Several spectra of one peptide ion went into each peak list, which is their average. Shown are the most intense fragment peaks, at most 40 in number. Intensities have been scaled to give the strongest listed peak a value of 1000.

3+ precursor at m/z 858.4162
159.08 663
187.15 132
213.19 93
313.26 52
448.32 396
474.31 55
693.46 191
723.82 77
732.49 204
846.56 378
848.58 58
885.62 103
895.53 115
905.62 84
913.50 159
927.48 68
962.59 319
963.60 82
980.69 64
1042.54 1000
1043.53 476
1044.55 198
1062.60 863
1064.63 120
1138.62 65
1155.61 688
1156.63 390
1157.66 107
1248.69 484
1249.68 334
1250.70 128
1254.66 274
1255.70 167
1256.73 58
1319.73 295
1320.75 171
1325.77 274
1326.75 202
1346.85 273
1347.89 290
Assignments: y4 (448.32), y8 (846.56), y10 +TD (1062.60), y11 +W (1248.69), y12 +A (1319.73), b8 (913.50), b9 +E (1042.54), b10 +I (1155.61), b11 +V (1254.66), b12 +A (1325.77), b8-H2O (895.53), b10-NH3 (1138.62), imm. W (159.08), b9 M+1 (1043.53), b10 M+1 (1156.63), y11 M+1 (1249.68), b11 M+1 (1255.70), y12 M+1 (1320.75), b12 M+1 (1326.75)
Proposed sequence: DSFPHDTLEIVAWTDDGLIMAAR (confidence 90%)
Mods: none
Chemical formula: C114H173N29O37S
Share of listed intensity explained: 73%
Bonds covered: 8 of 22
Residues the ladder does not order: D1-L8, T14-D15, D16-I19, M20-R23

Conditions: The sample was taken from Zea mays. Peptide fragmentation: HCD. Fragment tolerance: 0.5 m/z.